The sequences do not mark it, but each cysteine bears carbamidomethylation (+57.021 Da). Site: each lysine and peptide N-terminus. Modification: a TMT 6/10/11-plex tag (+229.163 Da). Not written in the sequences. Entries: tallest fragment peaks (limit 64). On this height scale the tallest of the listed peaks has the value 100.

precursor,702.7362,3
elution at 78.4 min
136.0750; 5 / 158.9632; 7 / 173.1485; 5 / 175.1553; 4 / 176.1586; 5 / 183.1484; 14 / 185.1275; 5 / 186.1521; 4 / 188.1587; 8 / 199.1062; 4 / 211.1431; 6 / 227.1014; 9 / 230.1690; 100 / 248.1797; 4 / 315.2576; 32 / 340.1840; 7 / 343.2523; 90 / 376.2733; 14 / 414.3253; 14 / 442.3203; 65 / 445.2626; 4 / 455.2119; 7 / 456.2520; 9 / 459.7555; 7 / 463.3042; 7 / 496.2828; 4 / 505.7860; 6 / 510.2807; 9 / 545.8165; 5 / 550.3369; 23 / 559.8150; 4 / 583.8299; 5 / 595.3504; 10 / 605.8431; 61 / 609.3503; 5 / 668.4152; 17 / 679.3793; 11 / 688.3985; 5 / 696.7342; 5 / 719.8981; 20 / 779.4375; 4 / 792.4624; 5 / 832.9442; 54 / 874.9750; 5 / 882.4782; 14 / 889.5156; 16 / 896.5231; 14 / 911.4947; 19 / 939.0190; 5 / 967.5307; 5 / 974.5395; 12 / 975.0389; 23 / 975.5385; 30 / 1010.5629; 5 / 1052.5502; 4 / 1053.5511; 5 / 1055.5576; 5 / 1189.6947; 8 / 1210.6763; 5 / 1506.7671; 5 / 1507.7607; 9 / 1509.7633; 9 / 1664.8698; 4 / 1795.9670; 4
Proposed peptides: unidentified

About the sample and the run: This one is from Mus musculus. Recorded for this sample: material: CD4+ T cell blasts; extract: streptavidin affinity purification; mixed: p110δ-AviTag vs control pull-down, unstimulated vs TCR-stimulated. Enzyme used for proteolysis: trypsin. Spectra from Q Exactive Plus, fragmentation method HCD.